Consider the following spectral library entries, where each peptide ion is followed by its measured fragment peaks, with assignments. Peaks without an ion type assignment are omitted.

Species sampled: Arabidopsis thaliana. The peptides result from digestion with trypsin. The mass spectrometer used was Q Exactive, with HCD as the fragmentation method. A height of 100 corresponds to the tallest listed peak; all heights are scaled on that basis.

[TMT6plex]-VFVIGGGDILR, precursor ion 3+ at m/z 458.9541
mz=120.083 int=18 "F immonium"
mz=175.122 int=24 "y1"
mz=230.174 int=28 "cleaved tag"
mz=287.105 int=17 "internal GGGD"
mz=288.210 int=13 "y2"
mz=301.249 int=10 "a1"
mz=329.243 int=42 "b1"
mz=401.296 int=19 "y3"
mz=448.323 int=12 "a2"
mz=476.316 int=100 "b2"
mz=516.328 int=8 "y4"
mz=547.394 int=23 "a3"
mz=575.386 int=48 "b3"
mz=630.368 int=16 "y6"
mz=687.392 int=78 "y7"
How sure: 0.99

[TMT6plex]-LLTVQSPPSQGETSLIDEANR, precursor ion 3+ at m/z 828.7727
mz=157.097 int=18 "internal SP-CO"
mz=158.091 int=11 "y1-NH3"
mz=175.119 int=37 "y1"
mz=185.092 int=21 "internal SP"
mz=195.113 int=11 "internal PP"
mz=230.169 int=82 "cleaved tag"
mz=282.144 int=14 "internal SPP"
mz=295.141 int=10 "internal QSP-H2O"
mz=313.148 int=15 "internal QSP"
mz=315.257 int=13 "a1"
mz=343.254 int=42 "b1"
mz=360.199 int=23 "y3"
mz=410.201 int=21 "internal QSPP"
mz=456.337 int=37 "b2"
mz=489.241 int=58 "y4"
mz=539.375 int=18 "b3-H2O"
mz=557.384 int=100 "b3"
mz=604.269 int=30 "y5"
mz=628.458 int=12 "a4"
mz=638.442 int=27 "b4-H2O"
mz=656.453 int=95 "b4"
mz=717.346 int=43 "y6"
mz=756.521 int=18 "a5"
mz=757.513 int=14 "a5 iso1"
mz=784.515 int=98 "b5"
mz=798.388 int=14 "y15-H2O^2"
mz=807.392 int=29 "y15^2"
mz=843.557 int=11 "a6"
mz=853.526 int=34 "b6-H2O"
mz=871.543 int=75 "b6"
mz=1018.518 int=40 "y9"
mz=1204.578 int=44 "y11"
mz=1315.598 int=15 "y12-NH3"
mz=1516.736 int=25 "y14"
mz=1517.739 int=34 "y14 iso1"
How sure: 0.99

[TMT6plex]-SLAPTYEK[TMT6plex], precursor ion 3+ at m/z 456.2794
mz=136.078 int=79 "Y immonium"
mz=171.116 int=7 "internal PT-CO"
mz=181.100 int=5 "internal PT-H2O"
mz=199.112 int=3 "internal PT"
mz=230.174 int=38 "cleaved tag"
mz=244.162 int=3 "y2-H2O^2"
mz=247.112 int=6 "internal TY-H2O"
mz=265.124 int=3 "internal TY"
mz=289.213 int=3 "a1"
mz=317.208 int=26 "b1"
mz=376.282 int=53 "y1"
mz=402.298 int=13 "a2"
mz=412.283 int=3 "b2-H2O"
mz=430.294 int=54 "b2"
mz=473.336 int=17 "a3"
mz=487.316 int=12 "y2-H2O"
mz=501.332 int=100 "b3"
mz=505.327 int=49 "y2"
mz=598.390 int=3 "b4"
mz=668.393 int=22 "y3"
mz=671.438 int=5 "a5"
mz=681.424 int=12 "b5-H2O"
mz=699.435 int=11 "b5"
mz=769.444 int=8 "y4"
How sure: 0.99